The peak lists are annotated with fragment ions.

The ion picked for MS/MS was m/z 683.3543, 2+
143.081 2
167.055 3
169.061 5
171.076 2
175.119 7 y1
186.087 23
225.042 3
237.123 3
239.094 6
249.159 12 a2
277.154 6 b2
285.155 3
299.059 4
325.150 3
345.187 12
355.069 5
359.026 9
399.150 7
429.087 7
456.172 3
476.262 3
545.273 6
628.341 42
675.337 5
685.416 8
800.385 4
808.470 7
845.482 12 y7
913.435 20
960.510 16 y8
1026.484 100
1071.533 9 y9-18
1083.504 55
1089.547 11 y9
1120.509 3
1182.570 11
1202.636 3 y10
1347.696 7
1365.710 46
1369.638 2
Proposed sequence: YLEN(deam)GKDKLER (confidence 99%)
Modified residues: deamidation on N4
Elemental formula: C59H96N16O21
Calculated monoisotopic mass: 1364.6936 Da
Precursor error: +0.3 ppm
Matched intensity: 15%
Source protein: HLA class I histocompatibility antigen, B alpha chain (HLA-B, P01889)
Location: 195-205
Observed mass: 1364.694 Da
Residues the ladder does not order: G5-E10

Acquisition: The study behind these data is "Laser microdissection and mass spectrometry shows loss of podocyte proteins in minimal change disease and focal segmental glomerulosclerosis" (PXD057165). Origin (species): Homo sapiens. Recorded for this sample: material: kidney glomeruli (laser-microdissected, FFPE biopsy); clinical group: membranous nephropathy. Proteins were digested with trypsin. Data acquired on Q Exactive.